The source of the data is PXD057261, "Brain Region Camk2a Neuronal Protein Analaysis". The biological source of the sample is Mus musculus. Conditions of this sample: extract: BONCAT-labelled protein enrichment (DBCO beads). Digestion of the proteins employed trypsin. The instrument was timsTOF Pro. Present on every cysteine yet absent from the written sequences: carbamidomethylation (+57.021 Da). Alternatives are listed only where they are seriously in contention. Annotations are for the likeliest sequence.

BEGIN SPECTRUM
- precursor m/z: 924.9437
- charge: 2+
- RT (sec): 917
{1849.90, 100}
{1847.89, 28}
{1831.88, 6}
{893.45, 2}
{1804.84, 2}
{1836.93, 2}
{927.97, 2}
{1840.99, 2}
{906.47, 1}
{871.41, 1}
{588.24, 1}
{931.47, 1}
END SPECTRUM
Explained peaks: nothing assigned
Peptide candidates:
#1 TSQEELLAEM(ox)VQGQNR (low)
Observed mass: 1847.873 Da